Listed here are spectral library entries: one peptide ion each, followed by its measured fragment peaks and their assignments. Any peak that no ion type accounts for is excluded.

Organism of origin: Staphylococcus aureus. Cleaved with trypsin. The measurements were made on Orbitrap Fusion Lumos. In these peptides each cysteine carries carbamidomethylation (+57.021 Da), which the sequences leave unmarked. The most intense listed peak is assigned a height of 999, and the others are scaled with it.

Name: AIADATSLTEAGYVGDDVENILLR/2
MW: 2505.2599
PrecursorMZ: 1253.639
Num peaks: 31
157.133 46 a2
175.118 73 y1
185.128 55 b2
258.108 47 int(ADA)
288.202 36 y2
300.155 36 int(IAD)
359.155 37 int(ADAT)
371.192 70 b4
401.287 75 y3
442.229 48 b5
514.372 35 y4
543.277 37 b6
612.299 85 b7-18
628.414 124 y5
630.309 38 b7
725.383 32 b8-18
757.457 72 y6
856.525 300 y7
971.552 282 y8
1086.580 83 y9
1143.600 659 y10
1242.670 425 y11
1405.732 274 y12
1462.755 999 y13
1533.790 757 y14
1644.822 101 y15-18
1662.833 455 y15
1745.870 44 y16-18
1763.882 781 y16
1876.961 203 y17
1963.994 256 y18
Match confidence: 99%

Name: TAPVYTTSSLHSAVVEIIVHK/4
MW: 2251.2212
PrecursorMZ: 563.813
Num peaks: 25
110.071 128 Imm-H
136.075 166 Imm-Y
145.097 544 a2
169.133 629 int(PV-28)
173.092 200 b2
197.128 473 int(PV)
201.123 80 int(SL)
266.161 123 y2-18
284.172 337 y2
360.191 97 int(PVY)
383.241 219 y3
496.325 420 y4
609.409 325 y5
720.443 90 y6-18
738.454 303 y6
837.519 149 y7
1007.624 71 y9
1094.656 275 y10
1231.720 208 y11
1518.861 141 y14
1619.915 584 y15
1720.965 591 y16
1866.011 160 y17-18
1884.026 999 y17
1983.098 180 y18
Match confidence: 99%

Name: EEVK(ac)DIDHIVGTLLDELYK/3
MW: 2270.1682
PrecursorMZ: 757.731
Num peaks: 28
110.072 109 Imm-H
126.092 358 Imm-K(ac)-17
136.076 81 Imm-Y
147.113 104 y1
231.098 217 a2
241.083 123 b2-18
253.095 90 int(DH)
259.094 234 b2
286.141 103 int(K(ac)D)
310.178 233 y2
340.153 99 b3-18
358.164 137 b3
366.180 84 int(IDH)
423.264 84 y3
481.207 133 int(DIDH)
552.305 141 y4
667.334 194 y5
780.419 315 y6
863.468 206 y15-18(2+)
872.468 106 y15(2+)
893.504 147 y7
990.456 181 b8-18
994.549 101 y8
1051.574 999 y9
1150.642 921 y10
1263.725 277 y11
1914.035 669 y16
2013.099 233 y17
Match confidence: 90%

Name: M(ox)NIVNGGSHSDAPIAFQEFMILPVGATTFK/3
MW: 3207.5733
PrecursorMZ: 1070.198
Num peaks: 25
120.080 54 Imm-F
258.109 72 int(QE)
262.085 77 b2
276.134 59 int(FQ)
282.180 45 int(API)
325.188 45 int(PVGA)
347.174 55 a3
375.170 117 b3
405.177 87 int(FQE)
496.273 70 y4
624.336 199 y6
820.457 999 y8
933.540 438 y9
942.936 68 b18(2+)
1046.628 258 y10
1128.471 46 b11
1135.511 80 b12-64
1177.664 243 y11
1199.511 309 b12
1296.568 77 b13
1324.719 167 y12
1409.652 227 b14
1416.689 72 b15-64
1480.696 357 b15
1627.771 59 b16
Match confidence: 98%

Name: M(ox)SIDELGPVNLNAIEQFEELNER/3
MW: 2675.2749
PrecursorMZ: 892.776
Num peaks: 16
120.081 147 Imm-F
228.133 100 int(NL)
235.074 84 b2
348.159 115 b3
418.204 122 y3
531.289 136 y4
660.328 207 y5
762.335 181 b7
789.374 347 y6
936.446 380 y7
1064.505 480 y8
1175.539 103 y9-18
1193.546 999 y9
1306.634 378 y10
1377.669 194 y11
1491.710 305 y12
Match confidence: 90%